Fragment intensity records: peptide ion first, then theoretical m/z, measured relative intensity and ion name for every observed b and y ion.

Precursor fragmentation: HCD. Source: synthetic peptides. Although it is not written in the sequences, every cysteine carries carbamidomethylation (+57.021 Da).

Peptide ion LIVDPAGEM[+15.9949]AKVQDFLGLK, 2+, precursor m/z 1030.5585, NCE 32
  810.4267   100 <y15(2+)>
  227.1754   49 <b2>
  317.2183   33 <y3>
  1619.8462   25 <y15>
  919.5247   24 <y8>
  577.3708   24 <y5>
  867.9402   23 <y16(2+)>
  147.1128   22 <y1>
  1118.6569   19 <y10>
  820.4564   17 <y7>
  441.2708   14 <b4>
  1047.6198   14 <y9>
  1734.8730   13 <y16>
  917.4744   12 <y17(2+)>
  430.3024   11 <y4>
  726.3818   9 <y13(2+)>

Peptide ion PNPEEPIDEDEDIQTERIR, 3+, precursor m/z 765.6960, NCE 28
  1042.4926   100 <y17(2+)>
  864.9236   56 <y14(2+)>
  212.1030   48 <b2>
  929.4449   15 <y15(2+)>
  993.9662   8 <y16(2+)>
  702.3417   7 <y11(2+)>
  759.8552   6 <y12(2+)>
  1099.5140   5 <y18(2+)>
  580.3069   4 <y9(2+)>
  458.2722   4 <y7(2+)>
  567.2409   4 <b5>
  915.5370   4 <y7>
  816.3972   2 <y13(2+)>
  637.8204   2 <y10(2+)>
  438.1983   2 <b4>
  175.1190   2 <y1>
  1159.6066   1 <y9>
  444.3041   1 <y3>
  1403.6761   1 <y11>
  222.6557   1 <y3(2+)>
  515.7856   1 <y8(2+)>
  1030.5640   1 <y8>
  309.1557   1 <b3>
  802.4530   1 <y6>

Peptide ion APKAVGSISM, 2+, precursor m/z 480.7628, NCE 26
  237.0903   100 <y2>
  724.4352   76 <b8>
  150.0583   51 <y1>
  811.4672   36 <b9>
  611.3511   26 <b7>
  406.2372   18 <b9(2+)>
  445.2442   13 <y9(2+)>
  467.2976   12 <b5>
  792.4284   7 <y8>
  524.3191   4 <b6>
  494.2279   4 <y5>
  362.7213   4 <b8(2+)>
  368.2292   4 <b4>
  169.0972   3 <b2>
  350.1744   3 <y3>
  889.4811   2 <y9>
  297.1921   2 <b3>
  664.3334   2 <y7>
  306.1792   1 <b7(2+)>

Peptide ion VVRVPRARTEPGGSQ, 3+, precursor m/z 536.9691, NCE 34
  147.0764   100 <y1>
  445.2041   59 <y5>
  234.1084   36 <y2>
  582.8516   31 <b10(2+)>
  688.3995   27 <b13(2+)>
  627.8311   16 <y12(2+)>
  731.9155   15 <b14(2+)>
  354.2374   13 <b6(2+)>
  659.8887   12 <b12(2+)>
  355.2452   11 <b3>
  467.8065   10 <b8(2+)>
  199.1441   7 <b2>
  578.2969   6 <y11(2+)>
  518.3303   5 <b9(2+)>
  902.4326   5 <y9>
  291.1299   5 <y3>
  705.8817   5 <y13(2+)>
  454.3136   4 <b4>
  755.4158   2 <y14(2+)>
  348.1514   2 <y4>

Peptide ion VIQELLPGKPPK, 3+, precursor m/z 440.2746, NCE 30
  623.3875   100 <y6>
  341.2183   72 <y3>
  312.1974   41 <y6(2+)>
  147.1128   23 <y1>
  470.2609   18 <b4>
  213.1598   15 <b2>
  736.4716   11 <y7>
  583.3450   9 <b5>
  526.3348   8 <y5>
  244.1656   8 <y2>
  553.8320   6 <y10(2+)>
  849.5557   6 <y8>
  368.7394   5 <y7(2+)>
  610.3741   4 <y11(2+)>
  469.3133   3 <y4>
  171.1128   3 <y3(2+)>
  978.5983   3 <y9>

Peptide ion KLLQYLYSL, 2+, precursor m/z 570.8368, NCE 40
  219.1339   100 <y2>
  132.1019   81 <y1>
  646.3923   36 <b5>
  759.4763   23 <b6>
  483.3289   13 <b4>
  355.2704   11 <b3>
  242.1863   7 <b2>
  922.5397   6 <b7>
  382.1973   4 <y3>

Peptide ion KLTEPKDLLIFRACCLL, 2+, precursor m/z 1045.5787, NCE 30
  809.9440   100 <y13(2+)>
  472.2766   99 <b4>
  924.9891   87 <y15(2+)>
  981.5312   76 <y16(2+)>
  980.0314   76 <b16(2+)>
  812.4512   70 <b7>
  1278.7061   69 <y10>
  1052.5380   62 <y8>
  939.4539   58 <y7>
  1618.8807   40 <y13>
  697.4243   35 <b6>
  792.3855   34 <y6>
  242.1863   33 <b2>
  1165.6221   31 <y9>
  1393.7330   30 <y11>
  1038.6194   28 <b9>
  343.2340   19 <b3>

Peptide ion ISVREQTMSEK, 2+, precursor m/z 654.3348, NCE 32
  147.1128   100 <y1>
  1161.5569   70 <b10>
  363.1874   68 <y3>
  945.4822   53 <b8>
  1032.5143   30 <b9>
  814.4418   26 <b7>
  276.1554   26 <y2>
  597.7928   21 <y10(2+)>
  201.1234   14 <b2>

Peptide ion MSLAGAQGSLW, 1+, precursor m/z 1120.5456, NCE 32
  332.1638   100 <b3>
  531.2595   81 <b6>
  205.0972   74 <y1>
  318.1812   69 <y2>
  403.2010   66 <b4>
  590.2933   56 <y5>
  659.3181   53 <b7>
  460.2224   48 <b5>
  219.0798   47 <b2>
  716.3396   42 <b8>
  803.3716   33 <b9>
  462.2347   12 <y4>
  789.3890   10 <y8>
  405.2133   8 <y3>
  916.4557   7 <b10>
  661.3304   7 <y6>
  718.3519   7 <y7>

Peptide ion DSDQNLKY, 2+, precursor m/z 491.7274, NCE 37
  310.1761   100 <y2>
  182.0812   74 <y1>
  203.0663   50 <b2>
  780.3887   20 <y6>
  537.3031   16 <y4>
  423.2602   14 <y3>
  665.3617   10 <y5>
  318.0932   10 <b3>
  446.1518   9 <b4>
  560.1947   7 <b5>
  673.2787   6 <b6>
  867.4207   3 <y7>

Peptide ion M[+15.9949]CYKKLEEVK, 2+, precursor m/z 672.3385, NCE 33
  147.1128   100 <y1>
  246.1812   73 <y2>
  308.0733   40 <b2>
  873.5404   33 <y7>
  1036.6038   30 <y8>
  745.4454   28 <y6>
  549.7515   25 <b8(2+)>
  598.8208   24 <y9(2+)>
  1098.4958   22 <b8>
  617.3505   20 <y5>
  504.2664   16 <y4>
  471.1367   16 <b3>
  375.2238   14 <y3>
  1197.5642   13 <b9>

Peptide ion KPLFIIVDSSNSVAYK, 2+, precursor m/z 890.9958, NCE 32
  310.1761   100 <y2>
  1182.6001   100 <y11>
  1069.5160   94 <y10>
  381.2133   90 <y3>
  486.3075   79 <b4>
  970.4476   64 <y9>
  147.1128   63 <y1>
  1295.6842   62 <y12>
  712.4756   59 <b6>
  599.3915   55 <b5>
  855.4207   52 <y8>
  1442.7526   46 <y13>
  339.2391   43 <b3>
  1555.8367   40 <y14>
  1471.8156   38 <b14>
  226.1550   33 <b2>
  768.3887   27 <y7>
  480.2816   26 <y4>
  1214.6780   21 <b11>
  1400.7784   20 <b13>
  1301.7100   19 <b12>
  651.3586   16 <b12(2+)>

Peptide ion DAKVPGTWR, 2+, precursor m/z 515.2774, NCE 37
  616.3202   100 <y5>
  715.3886   18 <y6>
  414.2347   16 <b4>
  175.1190   8 <y1>
  315.1663   6 <b3>
  519.2674   4 <y4>
  308.6637   4 <y5(2+)>
  843.4835   3 <y7>
  187.0713   2 <b2>
  361.1983   1 <y2>
  260.1373   1 <y4(2+)>
  462.2459   1 <y3>
  422.2454   1 <y7(2+)>